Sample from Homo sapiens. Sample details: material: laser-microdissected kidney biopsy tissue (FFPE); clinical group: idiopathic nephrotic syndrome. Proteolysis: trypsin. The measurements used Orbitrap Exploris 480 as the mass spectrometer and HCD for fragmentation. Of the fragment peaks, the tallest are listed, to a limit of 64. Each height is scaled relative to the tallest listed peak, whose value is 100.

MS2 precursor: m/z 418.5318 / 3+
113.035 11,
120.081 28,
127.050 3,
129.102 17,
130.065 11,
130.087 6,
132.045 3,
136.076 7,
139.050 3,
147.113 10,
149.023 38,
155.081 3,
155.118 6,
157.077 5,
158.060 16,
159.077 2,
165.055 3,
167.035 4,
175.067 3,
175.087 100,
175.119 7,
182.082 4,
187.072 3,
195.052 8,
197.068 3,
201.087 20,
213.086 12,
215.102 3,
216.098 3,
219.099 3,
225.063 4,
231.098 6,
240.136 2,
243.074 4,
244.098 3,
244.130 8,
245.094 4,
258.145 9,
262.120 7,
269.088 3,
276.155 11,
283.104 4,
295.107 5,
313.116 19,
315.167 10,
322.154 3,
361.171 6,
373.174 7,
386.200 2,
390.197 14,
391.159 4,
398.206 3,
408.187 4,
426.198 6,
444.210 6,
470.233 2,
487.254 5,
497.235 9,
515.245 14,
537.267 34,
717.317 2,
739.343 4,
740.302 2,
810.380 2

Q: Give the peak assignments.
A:
  537.267 y_4
  120.081 imm. F
  129.102 y_1-H2O
  390.197 y_3
  515.245 b_5
  276.155 y_2
  315.167 b_3
  147.113 y_1
  497.235 b_5-H2O
  258.145 y_2-H2O
  244.130 b_2
  373.174 y_3-NH3
  444.210 b_4
  130.087 y_1-NH3
  426.198 b_4-H2O
  361.171 y_5-H2O^2+
  487.254 a_5
  391.159 int(FNE)
  739.343 y_5
  810.380 y_6
  717.317 b_6

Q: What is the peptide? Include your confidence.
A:
1) KDAEAW[Oxidation]FNEK - good, 90%

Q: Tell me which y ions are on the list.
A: y1, y2, y3, y4, y5 and y6.

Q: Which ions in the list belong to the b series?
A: b2, b3, b4, b5 and b6.

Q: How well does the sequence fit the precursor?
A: A theoretical m/z of 418.5314 puts the error at +0.9 ppm.

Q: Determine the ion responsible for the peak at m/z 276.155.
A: At m/z 276.155 the ion is y_2, which denotes the last 2 residues (EK), charge 1+.